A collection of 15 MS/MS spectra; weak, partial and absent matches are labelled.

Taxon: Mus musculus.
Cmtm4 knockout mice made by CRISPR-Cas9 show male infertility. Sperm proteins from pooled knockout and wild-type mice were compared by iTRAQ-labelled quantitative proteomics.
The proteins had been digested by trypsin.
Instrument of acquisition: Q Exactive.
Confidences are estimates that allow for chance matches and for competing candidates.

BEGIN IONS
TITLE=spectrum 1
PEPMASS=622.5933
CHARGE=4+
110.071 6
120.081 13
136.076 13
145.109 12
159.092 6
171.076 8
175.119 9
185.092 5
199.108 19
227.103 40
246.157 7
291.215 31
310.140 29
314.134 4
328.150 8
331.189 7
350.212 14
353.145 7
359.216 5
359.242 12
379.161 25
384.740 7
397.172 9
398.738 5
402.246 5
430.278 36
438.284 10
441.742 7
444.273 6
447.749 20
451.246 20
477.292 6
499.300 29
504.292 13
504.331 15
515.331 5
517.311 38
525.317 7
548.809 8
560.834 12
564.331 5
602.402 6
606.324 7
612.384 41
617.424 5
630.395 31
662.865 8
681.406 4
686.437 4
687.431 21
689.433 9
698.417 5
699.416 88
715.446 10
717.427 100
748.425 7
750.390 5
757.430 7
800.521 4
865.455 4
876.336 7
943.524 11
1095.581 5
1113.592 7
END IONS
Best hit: [iTRAQ4plex]-LGANSGLHIIIFDEIDAIC[Carbamidomethyl]K[iTRAQ4plex]
P(correct): 90%
Close rivals: none in contention
Modifications: an iTRAQ 4-plex tag on the N-terminus, carbamidomethylation on C19 and an iTRAQ 4-plex tag on K20
Intensity explained: 16%
Observed mass: 2486.344 Da
Identified fragments: 291.215: y1; 451.246: y2; 564.331: y3; 750.390: y5; 757.430: b7; 447.749: b8++; 504.292: b9++; 560.834: b10++; 748.425: b13++; 110.071: H immonium; 120.081: F immonium; 145.109: cleaved tag

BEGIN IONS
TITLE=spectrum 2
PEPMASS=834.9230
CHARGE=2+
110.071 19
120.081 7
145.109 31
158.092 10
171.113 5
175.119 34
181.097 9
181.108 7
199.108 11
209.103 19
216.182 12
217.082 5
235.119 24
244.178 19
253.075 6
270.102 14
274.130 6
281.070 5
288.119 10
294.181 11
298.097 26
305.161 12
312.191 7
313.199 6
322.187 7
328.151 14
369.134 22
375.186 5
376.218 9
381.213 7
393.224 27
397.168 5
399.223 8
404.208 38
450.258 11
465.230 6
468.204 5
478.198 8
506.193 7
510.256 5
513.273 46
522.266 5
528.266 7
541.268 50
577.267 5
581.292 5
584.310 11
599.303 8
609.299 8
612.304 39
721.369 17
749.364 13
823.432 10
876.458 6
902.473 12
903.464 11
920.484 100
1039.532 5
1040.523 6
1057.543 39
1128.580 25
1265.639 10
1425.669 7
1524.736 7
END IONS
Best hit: [iTRAQ4plex]-VC[Carbamidomethyl]HAHPTLSEAFR
P(correct): 99%
Close rivals: none in contention
Modifications: an iTRAQ 4-plex tag on the N-terminus and carbamidomethylation on C2
Intensity explained: 89%
Observed mass: 1667.831 Da
Identified fragments: 175.119: y1; 322.187: y2; 393.224: y3; 522.266: y4; 609.299: y5; 823.432: y7; 920.484: y8; 1057.543: y9; 1128.580: y10; 1265.639: y11; 1425.669: y12; 244.178: b1; 404.208: b2; 541.268: b3; 612.304: b4; 749.364: b5; 158.092: y1-NH3; 305.161: y2-NH3; 902.473: y8-H2O; 903.464: y8-NH3; 1039.532: y9-H2O; 1040.523: y9-NH3; 465.230: b7-H2O++; 216.182: a1; 376.218: a2; 513.273: a3; 584.310: a4; 721.369: a5; 171.113: int PT-CO; 181.097: int PT-H2O; 181.108: int HA-CO; 199.108: int PT; 209.103: int HA; 217.082: int SE; 235.119: int HP; 270.102: int C[Carbamidomethyl]H-CO; 288.119: int SEA; 294.181: int PTL-H2O; 298.097: int C[Carbamidomethyl]H; 312.191: int PTL; 369.134: int C[Carbamidomethyl]HA; 399.223: int PTLS; 506.193: int C[Carbamidomethyl]HAH; 528.266: int PTLSE; 599.303: int PTLSEA; 110.071: H immonium; 120.081: F immonium; 145.109: cleaved tag

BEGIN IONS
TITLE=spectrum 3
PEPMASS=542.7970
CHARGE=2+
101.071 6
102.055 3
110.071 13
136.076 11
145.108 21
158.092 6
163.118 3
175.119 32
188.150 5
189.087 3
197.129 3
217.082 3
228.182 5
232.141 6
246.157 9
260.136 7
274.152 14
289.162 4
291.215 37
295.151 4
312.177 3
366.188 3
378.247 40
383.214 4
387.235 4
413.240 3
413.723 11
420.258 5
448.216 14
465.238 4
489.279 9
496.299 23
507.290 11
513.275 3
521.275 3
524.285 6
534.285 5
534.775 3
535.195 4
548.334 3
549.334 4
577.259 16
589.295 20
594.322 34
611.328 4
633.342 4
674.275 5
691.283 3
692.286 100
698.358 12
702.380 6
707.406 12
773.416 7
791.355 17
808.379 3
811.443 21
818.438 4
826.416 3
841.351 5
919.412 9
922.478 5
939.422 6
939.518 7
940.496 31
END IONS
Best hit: [iTRAQ4plex]-ELSDIAHR
P(correct): 99%
Close rivals: none in contention
Modifications: an iTRAQ 4-plex tag on the N-terminus
Intensity explained: 31%
Observed mass: 1083.579 Da
Identified fragments: 175.119: y1; 312.177: y2; 383.214: y3; 496.299: y4; 611.328: y5; 698.358: y6; 811.443: y7; 274.152: b1; 387.235: b2; 589.295: b4; 702.380: b5; 773.416: b6; 158.092: y1-NH3; 295.151: y2-NH3; 366.188: y3-NH3; 246.157: a1; 534.285: prec-NH3++; 102.055: E immonium; 110.071: H immonium; 145.108: cleaved tag

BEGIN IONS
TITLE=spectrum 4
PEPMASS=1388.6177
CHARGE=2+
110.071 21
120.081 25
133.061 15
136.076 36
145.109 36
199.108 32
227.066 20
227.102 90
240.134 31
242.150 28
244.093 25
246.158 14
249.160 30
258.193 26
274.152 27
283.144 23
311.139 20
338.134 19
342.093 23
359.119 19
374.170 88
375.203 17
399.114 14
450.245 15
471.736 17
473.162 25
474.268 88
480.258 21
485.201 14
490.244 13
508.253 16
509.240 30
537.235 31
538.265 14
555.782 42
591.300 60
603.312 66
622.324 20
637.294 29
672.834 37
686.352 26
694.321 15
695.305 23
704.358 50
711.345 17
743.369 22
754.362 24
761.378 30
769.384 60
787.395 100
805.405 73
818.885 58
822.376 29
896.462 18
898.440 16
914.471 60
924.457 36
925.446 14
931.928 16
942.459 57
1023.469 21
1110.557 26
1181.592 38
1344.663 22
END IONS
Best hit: [iTRAQ4plex]-ESFEGQMTEDNIEVGIC[Carbamidomethyl]NEAGFR
P(correct): 90%
Close rivals: none in contention
Modifications: an iTRAQ 4-plex tag on the N-terminus and carbamidomethylation on C17
Intensity explained: 13%
Observed mass: 2775.221 Da
Identified fragments: 450.245: y4; 1023.469: y9; 274.152: b1; 508.253: b3; 637.294: b4; 694.321: b5; 822.376: b6; 490.244: b3-H2O; 246.158: a1; 480.258: a3; 120.081: F immonium; 145.109: cleaved tag

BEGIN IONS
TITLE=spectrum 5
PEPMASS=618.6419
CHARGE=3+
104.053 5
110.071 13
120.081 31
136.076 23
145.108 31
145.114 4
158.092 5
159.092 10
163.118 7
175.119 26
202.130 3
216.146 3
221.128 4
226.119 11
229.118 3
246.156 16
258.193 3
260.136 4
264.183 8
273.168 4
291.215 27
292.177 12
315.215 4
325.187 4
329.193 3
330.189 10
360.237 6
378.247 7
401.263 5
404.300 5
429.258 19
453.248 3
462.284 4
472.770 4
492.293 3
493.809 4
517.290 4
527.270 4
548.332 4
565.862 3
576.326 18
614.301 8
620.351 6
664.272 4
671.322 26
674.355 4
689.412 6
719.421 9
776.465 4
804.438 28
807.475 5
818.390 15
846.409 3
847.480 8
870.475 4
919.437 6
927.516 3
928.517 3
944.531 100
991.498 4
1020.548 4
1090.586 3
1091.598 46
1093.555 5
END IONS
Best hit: [iTRAQ4plex]-GQVFLDMTFGSGGHTR
P(correct): 99%
Close rivals: none in contention
Modifications: an iTRAQ 4-plex tag on the N-terminus
Intensity explained: 39%
Observed mass: 1852.904 Da
Identified fragments: 175.119: y1; 527.270: y5; 614.301: y6; 671.322: y7; 818.390: y8; 919.437: y9; 202.130: b1; 330.189: b2; 429.258: b3; 576.326: b4; 689.412: b5; 804.438: b6; 158.092: y1-NH3; 401.263: a3; 548.332: a4; 104.053: M immonium; 110.071: H immonium; 120.081: F immonium; 145.108: cleaved tag

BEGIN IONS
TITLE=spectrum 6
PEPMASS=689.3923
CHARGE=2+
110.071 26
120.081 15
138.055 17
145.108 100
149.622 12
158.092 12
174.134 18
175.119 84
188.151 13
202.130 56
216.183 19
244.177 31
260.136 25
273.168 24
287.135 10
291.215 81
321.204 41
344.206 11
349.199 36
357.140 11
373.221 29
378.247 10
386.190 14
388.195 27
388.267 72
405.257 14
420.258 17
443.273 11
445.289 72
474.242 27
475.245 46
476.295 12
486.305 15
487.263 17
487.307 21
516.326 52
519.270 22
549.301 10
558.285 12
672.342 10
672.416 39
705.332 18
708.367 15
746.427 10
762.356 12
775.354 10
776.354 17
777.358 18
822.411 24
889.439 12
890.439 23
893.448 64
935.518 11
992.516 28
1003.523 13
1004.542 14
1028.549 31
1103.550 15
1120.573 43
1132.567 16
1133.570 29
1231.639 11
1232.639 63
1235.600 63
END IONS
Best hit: [iTRAQ4plex]-C[Carbamidomethyl]TLLAAQANK[iTRAQ4plex]
P(correct): 75%
Close rivals: none in contention
Observed mass: 1376.770 Da
Identified fragments: 291.215: y1; 405.257: y2; 476.295: y3; 746.427: y6; 519.270: b3; 145.108: cleaved tag

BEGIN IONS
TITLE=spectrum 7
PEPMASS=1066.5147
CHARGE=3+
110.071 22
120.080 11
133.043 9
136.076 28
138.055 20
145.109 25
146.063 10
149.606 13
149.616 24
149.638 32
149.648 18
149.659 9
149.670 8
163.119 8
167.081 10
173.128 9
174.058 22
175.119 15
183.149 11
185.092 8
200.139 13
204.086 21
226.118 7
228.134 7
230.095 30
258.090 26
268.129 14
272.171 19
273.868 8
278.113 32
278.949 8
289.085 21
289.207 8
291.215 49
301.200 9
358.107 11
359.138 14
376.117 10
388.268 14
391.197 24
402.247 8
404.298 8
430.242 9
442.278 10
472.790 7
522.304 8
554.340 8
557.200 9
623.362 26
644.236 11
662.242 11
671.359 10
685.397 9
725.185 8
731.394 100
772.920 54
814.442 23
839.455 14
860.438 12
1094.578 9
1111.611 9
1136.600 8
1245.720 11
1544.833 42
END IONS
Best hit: [Acetyl]-MDSPC[Carbamidomethyl]TSESIYNLIPSDLK[iTRAQ4plex]EPPQHPR
P(correct): 90%
Close rivals: none in contention
Modifications: acetylation on the N-terminus, carbamidomethylation on C5 and an iTRAQ 4-plex tag on K19
Intensity explained: 48%
Observed mass: 3196.522 Da
Identified fragments: 175.119: y1; 272.171: y2; 731.394: y6; 860.438: y7; 1245.720: y9; 623.362: y9++; 1544.833: y12; 772.920: y12++; 174.058: b1; 289.085: b2; 376.117: b3; 358.107: b3-H2O; 146.063: a1; 359.138: int PC[Carbamidomethyl]T; 391.197: int IYN; 662.242: int PC[Carbamidomethyl]TSES; 685.397: int PSDLK[iTRAQ4plex]; 814.442: int PSDLK[iTRAQ4plex]E; 110.071: H immonium; 133.043: C(cam) immonium; 136.076: Y immonium; 145.109: cleaved tag

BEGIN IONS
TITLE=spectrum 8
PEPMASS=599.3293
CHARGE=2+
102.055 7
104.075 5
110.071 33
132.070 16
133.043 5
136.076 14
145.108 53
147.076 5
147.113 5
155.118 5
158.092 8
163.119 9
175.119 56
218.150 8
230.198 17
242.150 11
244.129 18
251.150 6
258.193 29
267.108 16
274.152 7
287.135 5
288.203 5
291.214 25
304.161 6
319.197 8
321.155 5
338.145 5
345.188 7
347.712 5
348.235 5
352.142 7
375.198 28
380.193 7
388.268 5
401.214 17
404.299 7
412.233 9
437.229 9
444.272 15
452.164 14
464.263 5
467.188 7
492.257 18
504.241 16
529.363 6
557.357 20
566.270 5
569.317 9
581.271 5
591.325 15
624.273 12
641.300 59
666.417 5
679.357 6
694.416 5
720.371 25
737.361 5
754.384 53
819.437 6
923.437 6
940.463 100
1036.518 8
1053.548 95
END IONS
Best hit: [iTRAQ4plex]-LWLHEAER
P(correct): 99%
Close rivals: none in contention
Modifications: an iTRAQ 4-plex tag on the N-terminus
Intensity explained: 61%
Observed mass: 1196.644 Da
Identified fragments: 175.119: y1; 304.161: y2; 375.198: y3; 504.241: y4; 641.300: y5; 321.155: y5++; 754.384: y6; 940.463: y7; 258.193: b1; 444.272: b2; 557.357: b3; 694.416: b4; 347.712: b4++; 412.233: b5++; 158.092: y1-NH3; 287.135: y2-NH3; 624.273: y5-NH3; 737.361: y6-NH3; 923.437: y7-NH3; 230.198: a1; 529.363: a3; 666.417: a4; 251.150: int LH; 267.108: int HE; 338.145: int HEA; 380.193: int LHE; 437.229: int WLH; 467.188: int HEAE; 566.270: int WLHE; 102.055: E immonium; 110.071: H immonium; 145.108: cleaved tag

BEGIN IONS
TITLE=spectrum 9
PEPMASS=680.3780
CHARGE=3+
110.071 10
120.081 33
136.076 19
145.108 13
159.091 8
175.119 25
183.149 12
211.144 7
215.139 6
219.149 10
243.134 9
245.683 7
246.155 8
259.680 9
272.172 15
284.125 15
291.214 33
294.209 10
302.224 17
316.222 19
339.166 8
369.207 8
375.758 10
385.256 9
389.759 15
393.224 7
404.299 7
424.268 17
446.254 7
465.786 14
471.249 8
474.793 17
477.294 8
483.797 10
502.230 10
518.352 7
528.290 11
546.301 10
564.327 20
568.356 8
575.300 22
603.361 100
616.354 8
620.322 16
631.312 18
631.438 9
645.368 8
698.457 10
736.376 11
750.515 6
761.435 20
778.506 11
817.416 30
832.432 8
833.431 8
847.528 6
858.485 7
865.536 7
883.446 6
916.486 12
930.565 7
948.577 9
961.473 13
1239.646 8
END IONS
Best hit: [iTRAQ4plex]-VMAEPIPLPADPMELK[iTRAQ4plex]
P(correct): 90%
Close rivals: none in contention
Modifications: an iTRAQ 4-plex tag on the N-terminus and an iTRAQ 4-plex tag on K16
Intensity explained: 12%
Observed mass: 2038.112 Da
Identified fragments: 291.214: y1; 404.299: y2; 761.435: y5; 446.254: b3; 575.300: b4; 145.108: cleaved tag

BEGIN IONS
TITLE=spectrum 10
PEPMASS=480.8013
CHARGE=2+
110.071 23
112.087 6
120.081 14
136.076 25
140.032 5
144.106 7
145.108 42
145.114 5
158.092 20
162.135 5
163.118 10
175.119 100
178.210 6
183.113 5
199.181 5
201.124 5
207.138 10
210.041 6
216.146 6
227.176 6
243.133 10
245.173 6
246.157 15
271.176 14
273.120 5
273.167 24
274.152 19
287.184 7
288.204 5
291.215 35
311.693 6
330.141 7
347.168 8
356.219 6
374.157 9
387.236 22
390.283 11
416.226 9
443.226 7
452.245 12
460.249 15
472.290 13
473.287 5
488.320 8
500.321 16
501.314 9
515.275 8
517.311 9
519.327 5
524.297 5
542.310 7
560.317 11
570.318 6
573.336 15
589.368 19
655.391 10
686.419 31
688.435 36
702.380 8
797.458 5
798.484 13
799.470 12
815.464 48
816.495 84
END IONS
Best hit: [iTRAQ4plex]-QVTSLLR
P(correct): 99%
Close rivals: none in contention
Modifications: an iTRAQ 4-plex tag on the N-terminus
Intensity explained: 35%
Observed mass: 959.588 Da
Identified fragments: 175.119: y1; 288.204: y2; 488.320: y4; 589.368: y5; 688.435: y6; 273.167: b1; 473.287: b3; 560.317: b4; 158.092: y1-NH3; 271.176: y2-NH3; 542.310: b4-H2O; 655.391: b5-H2O; 245.173: a1; 472.290: prec-NH3++; 112.087: R-NH3 immonium; 145.108: cleaved tag

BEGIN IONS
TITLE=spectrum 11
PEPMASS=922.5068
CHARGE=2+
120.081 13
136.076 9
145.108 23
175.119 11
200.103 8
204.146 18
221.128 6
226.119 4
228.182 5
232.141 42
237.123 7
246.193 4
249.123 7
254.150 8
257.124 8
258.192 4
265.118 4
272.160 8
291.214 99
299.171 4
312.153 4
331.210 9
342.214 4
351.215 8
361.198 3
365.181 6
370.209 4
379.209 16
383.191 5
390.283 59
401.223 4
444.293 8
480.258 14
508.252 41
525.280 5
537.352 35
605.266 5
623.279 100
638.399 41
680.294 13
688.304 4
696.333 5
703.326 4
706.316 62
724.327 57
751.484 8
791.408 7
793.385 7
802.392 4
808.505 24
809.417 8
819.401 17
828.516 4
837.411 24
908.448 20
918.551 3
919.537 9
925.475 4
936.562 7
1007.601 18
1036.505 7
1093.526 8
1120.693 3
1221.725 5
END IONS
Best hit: [iTRAQ4plex]-SFEDTIAQGITFVK[iTRAQ4plex]
P(correct): 99%
Close rivals: none in contention
Modifications: an iTRAQ 4-plex tag on the N-terminus and an iTRAQ 4-plex tag on K14
Intensity explained: 86%
Observed mass: 1842.999 Da
Identified fragments: 291.214: y1; 390.283: y2; 537.352: y3; 638.399: y4; 751.484: y5; 808.505: y6; 936.562: y7; 1007.601: y8; 1120.693: y9; 1221.725: y10; 232.141: b1; 379.209: b2; 508.252: b3; 623.279: b4; 724.327: b5; 837.411: b6; 908.448: b7; 1036.505: b8; 1093.526: b9; 918.551: y7-H2O; 919.537: y7-NH3; 361.198: b2-H2O; 605.266: b4-H2O; 706.316: b5-H2O; 819.401: b6-H2O; 204.146: a1; 351.215: a2; 480.258: a3; 696.333: a5; 809.417: a6; 200.103: int AQ; 221.128: int TF-CO; 249.123: int TF; 254.150: int GIT-H2O; 257.124: int AQG; 272.160: int GIT; 299.171: int QGI; 370.209: int IAQG; 120.081: F immonium; 145.108: cleaved tag

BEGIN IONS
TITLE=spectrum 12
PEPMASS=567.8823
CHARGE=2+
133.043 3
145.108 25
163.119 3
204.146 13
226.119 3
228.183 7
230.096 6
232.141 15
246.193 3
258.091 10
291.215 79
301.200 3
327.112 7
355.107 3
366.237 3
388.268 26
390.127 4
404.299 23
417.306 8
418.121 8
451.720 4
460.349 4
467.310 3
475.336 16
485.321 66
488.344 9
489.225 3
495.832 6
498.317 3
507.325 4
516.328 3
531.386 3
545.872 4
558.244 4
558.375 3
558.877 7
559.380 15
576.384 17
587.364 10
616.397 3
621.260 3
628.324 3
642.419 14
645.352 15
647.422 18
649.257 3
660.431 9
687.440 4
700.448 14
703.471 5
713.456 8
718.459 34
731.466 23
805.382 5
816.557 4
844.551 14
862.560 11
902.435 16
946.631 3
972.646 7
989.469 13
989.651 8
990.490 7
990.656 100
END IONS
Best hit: [iTRAQ4plex]-K[iTRAQ4plex]AATALK[iTRAQ4plex]
P(correct): 99%
Close rivals: none in contention
Modifications: an iTRAQ 4-plex tag on the N-terminus, an iTRAQ 4-plex tag on K1 and an iTRAQ 4-plex tag on K7
Intensity explained: 45%
Observed mass: 1133.750 Da
Identified fragments: 291.215: y1; 404.299: y2; 475.336: y3; 576.384: y4; 647.422: y5; 718.459: y6; 417.306: b1; 488.344: b2; 559.380: b3; 660.431: b4; 731.466: b5; 366.237: b5++; 844.551: b6; 558.375: y4-H2O; 700.448: y6-H2O; 642.419: b4-H2O; 713.456: b5-H2O; 460.349: a2; 531.386: a3; 703.471: a5; 816.557: a6; 558.877: prec-H2O++; 145.108: cleaved tag

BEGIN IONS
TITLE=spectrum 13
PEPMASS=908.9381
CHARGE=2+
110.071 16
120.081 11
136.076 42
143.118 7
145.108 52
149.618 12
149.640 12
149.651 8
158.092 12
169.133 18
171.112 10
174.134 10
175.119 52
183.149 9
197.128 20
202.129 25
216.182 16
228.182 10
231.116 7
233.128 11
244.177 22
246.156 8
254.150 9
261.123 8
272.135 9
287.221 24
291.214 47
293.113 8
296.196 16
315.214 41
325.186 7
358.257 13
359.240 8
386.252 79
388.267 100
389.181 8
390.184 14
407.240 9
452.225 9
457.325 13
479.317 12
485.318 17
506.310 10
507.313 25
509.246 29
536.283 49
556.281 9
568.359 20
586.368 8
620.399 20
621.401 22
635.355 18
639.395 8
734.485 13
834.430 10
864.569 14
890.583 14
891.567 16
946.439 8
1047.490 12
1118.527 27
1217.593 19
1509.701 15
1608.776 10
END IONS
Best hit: [iTRAQ4plex]-VYEVATFYTM[Oxidation]YNR
P(correct): 99%
Close rivals: none in contention
Modifications: an iTRAQ 4-plex tag on the N-terminus and oxidation on M10
Intensity explained: 31%
Observed mass: 1815.862 Da
Identified fragments: 175.119: y1; 452.225: y3; 244.177: b1; 407.240: b2; 536.283: b3; 635.355: b4; 158.092: y1-NH3; 272.135: y2-NH3; 946.439: y7-CH4SO; 1047.490: y8-CH4SO; 1118.527: y9-CH4SO; 1217.593: y10-CH4SO; 1509.701: y12-CH4SO; 216.182: a1; 120.081: F immonium; 136.076: Y immonium; 145.108: cleaved tag

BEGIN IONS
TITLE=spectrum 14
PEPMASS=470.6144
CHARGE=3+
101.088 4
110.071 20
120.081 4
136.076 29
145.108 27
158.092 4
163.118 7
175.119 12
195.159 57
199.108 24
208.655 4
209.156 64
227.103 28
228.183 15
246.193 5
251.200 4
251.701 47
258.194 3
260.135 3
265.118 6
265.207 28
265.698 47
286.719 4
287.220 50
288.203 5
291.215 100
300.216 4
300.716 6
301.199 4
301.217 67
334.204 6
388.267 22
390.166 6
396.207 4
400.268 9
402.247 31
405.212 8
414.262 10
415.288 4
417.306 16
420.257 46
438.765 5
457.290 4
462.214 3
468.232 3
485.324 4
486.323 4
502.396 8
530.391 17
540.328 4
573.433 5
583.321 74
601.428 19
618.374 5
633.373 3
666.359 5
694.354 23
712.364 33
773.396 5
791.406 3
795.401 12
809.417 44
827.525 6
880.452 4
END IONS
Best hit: [iTRAQ4plex]-K[iTRAQ4plex]LAPEYEK[iTRAQ4plex]
P(correct): 99%
Close rivals: none in contention
Modifications: an iTRAQ 4-plex tag on the N-terminus, an iTRAQ 4-plex tag on K1 and an iTRAQ 4-plex tag on K8
Intensity explained: 65%
Observed mass: 1408.821 Da
Identified fragments: 291.215: y1; 420.257: y2; 583.321: y3; 712.364: y4; 809.417: y5; 405.212: y5++; 880.452: y6; 417.306: b1; 209.156: b1++; 530.391: b2; 265.698: b2++; 601.428: b3; 301.217: b3++; 827.525: b5; 414.262: b5++; 402.247: y2-H2O; 694.354: y4-H2O; 791.406: y5-H2O; 396.207: y5-H2O++; 502.396: a2; 573.433: a3; 199.108: int PE-CO; 227.103: int PE; 390.166: int PEY; 136.076: Y immonium; 145.108: cleaved tag

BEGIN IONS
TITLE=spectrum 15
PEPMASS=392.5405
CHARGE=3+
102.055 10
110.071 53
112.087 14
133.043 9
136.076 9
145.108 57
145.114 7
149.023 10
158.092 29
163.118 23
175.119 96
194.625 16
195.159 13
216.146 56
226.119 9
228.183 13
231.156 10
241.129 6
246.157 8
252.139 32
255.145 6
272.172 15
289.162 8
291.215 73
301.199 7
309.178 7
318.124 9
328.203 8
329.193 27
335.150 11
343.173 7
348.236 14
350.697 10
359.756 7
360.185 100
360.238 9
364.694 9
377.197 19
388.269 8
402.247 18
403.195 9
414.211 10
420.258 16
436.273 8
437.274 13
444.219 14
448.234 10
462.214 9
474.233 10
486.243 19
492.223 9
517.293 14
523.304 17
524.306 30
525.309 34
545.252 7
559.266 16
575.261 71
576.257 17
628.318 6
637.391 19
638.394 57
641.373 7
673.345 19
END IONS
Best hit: [iTRAQ4plex]-SRDPQLC[Carbamidomethyl]R
P(correct): 99%
Close rivals: none in contention
Modifications: an iTRAQ 4-plex tag on the N-terminus and carbamidomethylation on C7
Intensity explained: 27%
Observed mass: 1174.600 Da
Identified fragments: 175.119: y1; 335.150: y2; 448.234: y3; 673.345: y5; 194.625: b2++; 252.139: b3++; 364.694: b5++; 158.092: y1-NH3; 318.124: y2-NH3; 559.266: y4-NH3; 486.243: b3-NH3; 112.087: R-NH3 immonium; 133.043: C(cam) immonium; 145.108: cleaved tag